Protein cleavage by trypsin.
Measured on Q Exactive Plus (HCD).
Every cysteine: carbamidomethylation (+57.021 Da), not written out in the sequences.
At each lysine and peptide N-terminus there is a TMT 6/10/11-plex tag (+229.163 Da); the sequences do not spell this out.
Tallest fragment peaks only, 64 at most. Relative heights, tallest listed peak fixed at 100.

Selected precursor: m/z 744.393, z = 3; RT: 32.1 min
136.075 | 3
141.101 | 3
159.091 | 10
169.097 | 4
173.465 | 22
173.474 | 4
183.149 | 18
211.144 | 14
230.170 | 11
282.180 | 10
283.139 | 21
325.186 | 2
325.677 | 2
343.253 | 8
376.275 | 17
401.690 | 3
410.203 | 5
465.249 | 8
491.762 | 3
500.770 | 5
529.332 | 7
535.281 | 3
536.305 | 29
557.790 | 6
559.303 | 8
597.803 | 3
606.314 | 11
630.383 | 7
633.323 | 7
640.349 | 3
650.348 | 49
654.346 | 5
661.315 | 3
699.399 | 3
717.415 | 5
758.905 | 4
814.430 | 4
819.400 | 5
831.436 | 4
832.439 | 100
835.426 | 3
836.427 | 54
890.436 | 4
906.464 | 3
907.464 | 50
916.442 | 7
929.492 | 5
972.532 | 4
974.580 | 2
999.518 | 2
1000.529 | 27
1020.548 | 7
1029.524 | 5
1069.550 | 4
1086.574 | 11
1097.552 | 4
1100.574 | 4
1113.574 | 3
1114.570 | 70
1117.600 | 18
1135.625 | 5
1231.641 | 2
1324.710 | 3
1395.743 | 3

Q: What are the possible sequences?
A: {"IWTSDPANPLAWNCK": 0.99}

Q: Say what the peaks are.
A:
m/z 141.101: internal PA-28
m/z 159.091: imm. W
m/z 169.097: internal PA
m/z 183.149: internal PL-28
m/z 211.144: internal PL
m/z 230.170: cleaved tag
m/z 282.180: internal PLA
m/z 283.139: internal PAN
m/z 325.186: internal NPL
m/z 325.677: y3^2
m/z 343.253: b1
m/z 376.275: y1
m/z 410.203: y4-17^2
m/z 529.332: b2
m/z 536.305: y2
m/z 559.303: y7^2
m/z 630.383: b3
m/z 633.323: y3-17
m/z 650.348: y3
m/z 699.399: b4-18
m/z 717.415: b4
m/z 814.430: b5-18
m/z 819.400: y4-17
m/z 832.439: b5
m/z 836.427: y4
m/z 890.436: y5-17
m/z 907.464: y5
m/z 929.492: b6
m/z 972.532: a7
m/z 1000.529: b7
m/z 1020.548: y6
m/z 1086.574: a8
m/z 1097.552: b8-17
m/z 1100.574: y7-17
m/z 1114.570: b8
m/z 1117.600: y7
m/z 1231.641: y8
m/z 1324.710: b10
m/z 1395.743: b11

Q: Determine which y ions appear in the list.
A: y1, y2, y3, y4, y5, y6, y7 and y8.

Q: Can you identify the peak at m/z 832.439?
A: It is b5 at m/z 832.439: the first 5 residues (IWTSD), charge 1+.

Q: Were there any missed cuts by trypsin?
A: The peptide contains none.

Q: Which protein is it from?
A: Protein transport protein SEC13 (SEC13, G0SA60, Chaetomium thermophilum), residues 246 to 260.